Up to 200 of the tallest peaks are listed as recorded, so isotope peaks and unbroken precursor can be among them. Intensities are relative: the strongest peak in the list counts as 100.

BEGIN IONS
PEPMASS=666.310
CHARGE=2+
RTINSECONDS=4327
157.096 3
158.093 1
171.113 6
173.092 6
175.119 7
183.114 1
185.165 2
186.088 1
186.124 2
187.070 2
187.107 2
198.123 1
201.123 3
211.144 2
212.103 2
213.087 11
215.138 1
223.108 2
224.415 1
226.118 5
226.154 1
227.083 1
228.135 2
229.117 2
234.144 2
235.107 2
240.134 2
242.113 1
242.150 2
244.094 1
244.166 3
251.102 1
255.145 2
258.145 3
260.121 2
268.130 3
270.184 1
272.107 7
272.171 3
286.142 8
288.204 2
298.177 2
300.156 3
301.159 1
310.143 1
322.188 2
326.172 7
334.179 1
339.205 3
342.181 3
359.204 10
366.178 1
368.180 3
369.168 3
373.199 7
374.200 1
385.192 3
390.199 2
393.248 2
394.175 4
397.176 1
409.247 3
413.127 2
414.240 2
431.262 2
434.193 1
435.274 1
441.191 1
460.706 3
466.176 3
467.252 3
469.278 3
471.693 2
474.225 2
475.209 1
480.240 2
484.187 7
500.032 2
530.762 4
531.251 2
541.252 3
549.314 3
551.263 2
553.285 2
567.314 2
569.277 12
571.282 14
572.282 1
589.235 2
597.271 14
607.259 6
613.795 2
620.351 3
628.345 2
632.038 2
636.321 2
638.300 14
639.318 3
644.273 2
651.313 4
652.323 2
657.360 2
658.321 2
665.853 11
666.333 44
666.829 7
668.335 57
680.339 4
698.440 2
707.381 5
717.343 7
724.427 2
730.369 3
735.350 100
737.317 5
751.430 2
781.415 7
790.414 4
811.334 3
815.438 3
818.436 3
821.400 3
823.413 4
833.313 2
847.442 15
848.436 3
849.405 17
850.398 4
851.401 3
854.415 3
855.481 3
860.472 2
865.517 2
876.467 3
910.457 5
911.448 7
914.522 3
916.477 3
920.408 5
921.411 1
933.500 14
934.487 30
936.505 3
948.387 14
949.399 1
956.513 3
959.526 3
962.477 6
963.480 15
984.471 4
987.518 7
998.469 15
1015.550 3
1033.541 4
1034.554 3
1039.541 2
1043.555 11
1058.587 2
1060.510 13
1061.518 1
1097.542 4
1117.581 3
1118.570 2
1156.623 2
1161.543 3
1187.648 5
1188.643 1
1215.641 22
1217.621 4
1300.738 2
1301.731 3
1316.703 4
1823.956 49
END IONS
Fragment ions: {"234.144": "y(2) +SK", "394.175": "y(3) +C(cam)", "541.252": "y(4) +F", "638.300": "y(5) +P", "735.350": "y(6) +P", "368.180": "y(6)^2+", "1060.510": "y(9) +PDI", "530.762": "y(9)^2+", "272.107": "b(2) +C(pyrocam)K", "484.187": "b(4) +PD", "597.271": "b(5) +I", "717.343": "y(6)-H2O", "466.176": "b(4)-H2O", "569.277": "a(5)", "326.172": "PDI internal", "342.181": "PPF internal", "1061.518": "y(9) 13C"}
Candidates, best first:
  C(pyrocam)KPDIPPFC(cam)SK (fair, 75%)
Neutral mass: 1330.605 Da

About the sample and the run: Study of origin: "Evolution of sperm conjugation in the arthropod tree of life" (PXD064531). Digestion enzyme: trypsin. The measurements were made on Orbitrap Fusion Lumos.